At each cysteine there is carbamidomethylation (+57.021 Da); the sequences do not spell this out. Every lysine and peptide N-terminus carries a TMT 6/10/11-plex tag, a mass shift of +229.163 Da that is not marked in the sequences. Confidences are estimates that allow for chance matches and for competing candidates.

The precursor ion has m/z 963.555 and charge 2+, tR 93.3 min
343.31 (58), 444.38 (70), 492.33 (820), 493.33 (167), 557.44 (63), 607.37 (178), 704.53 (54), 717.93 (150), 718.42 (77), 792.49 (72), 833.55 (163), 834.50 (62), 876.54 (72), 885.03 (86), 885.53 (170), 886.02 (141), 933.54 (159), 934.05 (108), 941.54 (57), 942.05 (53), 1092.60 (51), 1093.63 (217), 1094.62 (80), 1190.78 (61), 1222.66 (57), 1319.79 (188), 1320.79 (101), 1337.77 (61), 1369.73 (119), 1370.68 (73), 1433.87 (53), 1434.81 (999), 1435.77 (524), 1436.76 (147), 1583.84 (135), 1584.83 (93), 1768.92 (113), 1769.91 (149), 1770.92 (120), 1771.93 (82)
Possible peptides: {"ITIFEKEN(+0.98)FIGR": "near certain, 99%"}
Mods: deamidation on N8
Theoretical neutral mass: 1925.1028 Da
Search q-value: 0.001
Protein: Beta-crystallin A3 (CRYBA1, P11843)
Residues: 126-137
Taxon: Bos taurus
Precursor neutral mass: 1925.095 Da
Fragment matches:
343.31 58 b1
444.38 70 b2
492.33 820 y4
493.33 167 y4 isotope
557.44 63 b3
607.37 178 y5
704.53 54 b4
717.93 150 b8^2+
718.42 77 y6-H2O
792.49 72 y11^2+
833.55 163 b5
834.50 62 b5 isotope
876.54 72 b11^2+
885.03 86 unassigned
885.53 170 unassigned
886.02 141 unassigned
933.54 159 unassigned
934.05 108 unassigned
941.54 57 unassigned
942.05 53 unassigned
1092.60 51 unassigned
1093.63 217 y7
1094.62 80 y7 isotope
1190.78 61 b6
1222.66 57 y8
1319.79 188 b7
1320.79 101 b7 isotope
1337.77 61 unassigned
1369.73 119 y9
1370.68 73 y9 isotope
1433.87 53 unassigned
1434.81 999 b8
1435.77 524 b8 isotope
1436.76 147 unassigned
1583.84 135 y11
1584.83 93 y11 isotope
1768.92 113 unassigned
1769.91 149 unassigned
1770.92 120 unassigned
1771.93 82 unassigned

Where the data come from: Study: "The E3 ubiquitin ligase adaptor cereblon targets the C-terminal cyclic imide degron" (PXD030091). Species listed for the study: Homo sapiens and Bos taurus. Recorded for this sample: material: eye lens; extract: tryptic peptides, high-pH reversed-phase fraction; fraction: 4. Proteins were proteolysed with trypsin. Fragmentation was carried out by CID, with Orbitrap Fusion Lumos as the instrument. The fragment scans are low resolution (about ±0.5 m/z).